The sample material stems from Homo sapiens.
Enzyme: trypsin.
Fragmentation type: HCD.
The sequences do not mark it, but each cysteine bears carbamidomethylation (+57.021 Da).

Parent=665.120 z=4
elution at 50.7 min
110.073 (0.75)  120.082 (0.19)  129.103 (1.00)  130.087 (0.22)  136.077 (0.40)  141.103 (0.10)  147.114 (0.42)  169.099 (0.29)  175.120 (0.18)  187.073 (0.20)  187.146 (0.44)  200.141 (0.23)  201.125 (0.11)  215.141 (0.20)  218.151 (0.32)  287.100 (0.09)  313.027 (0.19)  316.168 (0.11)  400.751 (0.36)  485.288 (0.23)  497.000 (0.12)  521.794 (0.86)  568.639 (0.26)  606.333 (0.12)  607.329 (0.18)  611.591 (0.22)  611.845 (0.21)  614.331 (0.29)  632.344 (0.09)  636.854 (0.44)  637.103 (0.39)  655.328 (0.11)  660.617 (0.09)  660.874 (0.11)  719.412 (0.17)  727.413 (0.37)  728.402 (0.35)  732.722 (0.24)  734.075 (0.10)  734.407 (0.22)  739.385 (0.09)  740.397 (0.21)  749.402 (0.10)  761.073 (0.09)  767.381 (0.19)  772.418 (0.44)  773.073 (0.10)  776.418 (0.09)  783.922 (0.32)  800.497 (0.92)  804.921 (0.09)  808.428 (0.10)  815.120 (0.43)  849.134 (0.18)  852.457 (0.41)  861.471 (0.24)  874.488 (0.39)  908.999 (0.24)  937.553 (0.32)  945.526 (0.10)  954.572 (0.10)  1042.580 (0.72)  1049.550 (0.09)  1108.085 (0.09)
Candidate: LTKDGNVLLHEMQIQHPTASLIAK
Assignment confidence: 99%
Also possible: -
Elemental formula: C117H197N33O35S; Theoretical neutral mass: 2656.4371 Da; Bond coverage: 15 of 23; Protein: T-complex protein 1 subunit zeta (CCT6A, P40227); Protein's organism: Homo sapiens; Residues whose order the peaks leave open: G5-V7, M12-Q13, I14-Q15, P17-L21
Labelled peaks:
* 147.11 = y_1 +K
* 218.15 = y_2 +A
* 800.50 = y_8
* 400.75 = y_8++
* 937.55 = y_9 +H
* 719.41 = y_13++
* 783.92 = y_14++ +E
* 852.46 = y_15++ +H
* 568.64 = y_15+++
* 909.00 = y_16++ +L
* 606.33 = y_16+++
* 734.08 = y_20+++
* 772.42 = y_21+++ +D
* 815.12 = y_22+++ +K
* 611.59 = y_22++++
* 636.85 = y_23++++ +T
* 215.14 = b_2 +LT
* 728.40 = b_7
* 954.57 = b_9 +LL
* 740.40 = b_13++
* 776.42 = b_21+++
* 129.10 = y_1-H2O
* 130.09 = y_1-NH3
* 200.14 = y_2-H2O
* 201.13 = y_2-NH3
* 187.15 = a_2
* 660.62 = prec-H2O++++
* 660.87 = prec-NH3++++
* 287.10 = int DGN
* 110.07 = Imm-H
* 611.85 = y_22++++ isotope
* 637.10 = y_23++++ isotope
* 734.41 = y_20+++ isotope